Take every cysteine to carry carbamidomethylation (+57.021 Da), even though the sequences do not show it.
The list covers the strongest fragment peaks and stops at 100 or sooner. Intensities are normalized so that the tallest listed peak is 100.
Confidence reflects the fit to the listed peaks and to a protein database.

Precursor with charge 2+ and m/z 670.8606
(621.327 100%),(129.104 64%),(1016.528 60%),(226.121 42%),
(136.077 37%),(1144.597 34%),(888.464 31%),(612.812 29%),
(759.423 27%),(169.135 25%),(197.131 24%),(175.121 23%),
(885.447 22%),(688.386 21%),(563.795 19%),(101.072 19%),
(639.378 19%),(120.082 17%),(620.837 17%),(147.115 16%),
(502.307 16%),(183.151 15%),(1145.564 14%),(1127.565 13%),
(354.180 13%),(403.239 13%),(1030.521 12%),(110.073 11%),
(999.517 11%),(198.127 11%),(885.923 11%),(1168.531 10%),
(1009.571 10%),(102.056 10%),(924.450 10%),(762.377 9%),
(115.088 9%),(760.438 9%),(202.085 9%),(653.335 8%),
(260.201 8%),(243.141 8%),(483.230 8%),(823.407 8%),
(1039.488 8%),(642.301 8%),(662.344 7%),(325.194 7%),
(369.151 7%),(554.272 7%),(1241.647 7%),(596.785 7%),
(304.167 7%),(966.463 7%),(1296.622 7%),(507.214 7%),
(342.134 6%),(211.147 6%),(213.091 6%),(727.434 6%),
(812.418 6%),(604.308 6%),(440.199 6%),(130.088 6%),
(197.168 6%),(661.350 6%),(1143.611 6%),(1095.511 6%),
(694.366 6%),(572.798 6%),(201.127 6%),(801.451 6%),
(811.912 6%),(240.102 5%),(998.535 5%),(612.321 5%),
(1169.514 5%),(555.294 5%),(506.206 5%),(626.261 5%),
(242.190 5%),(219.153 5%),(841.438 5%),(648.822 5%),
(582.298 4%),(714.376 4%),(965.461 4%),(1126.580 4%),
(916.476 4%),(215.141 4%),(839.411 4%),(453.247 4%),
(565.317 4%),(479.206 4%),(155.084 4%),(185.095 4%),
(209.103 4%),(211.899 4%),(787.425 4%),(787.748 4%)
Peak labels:
mz,ion
175.12,y1 +R
304.17,y2 +E
403.24,y3 +V
502.31,y4 +V
688.39,y5 +W
759.42,y6 +A
888.46,y7 +E
1016.53,y8 +Q
1144.60,y9 +Q
572.80,y9++
1241.65,y10 +P
621.33,y10++
197.13,b2 +VP
325.19,b3 +Q
453.25,b4 +Q
582.30,b5 +E
653.34,b6 +A
839.41,b7 +W
998.54,y8-H2O
999.52,y8-NH3
1126.58,y9-H2O
1127.57,y9-NH3
563.80,y9-H2O++
612.32,y10-H2O++
612.81,y10-NH3++
169.14,a2
662.34,p-NH3++
354.18,internal PQQ
101.07,Q immonium
102.06,E immonium
Candidates, best first: {"VPQQEAWVVER": "99%"}
Elemental formula: C60H93N17O18
Calculated monoisotopic mass: 1339.6884 Da
Matched intensity: 46%
Backbone bonds with an ion: 10 of 10
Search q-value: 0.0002
Source protein: Stomatin-like protein 2, mitochondrial (STOML2, Q9UJZ1)
Residues: 41-51
Observed mass: 1339.707 Da
Peptide ends: one end was not made by the enzyme
Residues whose order the peaks leave open: none

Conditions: The sample under study is from Homo sapiens. Urea lysis, FASP trypsin digestion; nanoLC (EASY nLC 1200, 30 cm C18, 150 min gradient) on Q Exactive HF-X, data-dependent acquisition, HCD top 60. The protease here was trypsin. Fragmentation = HCD.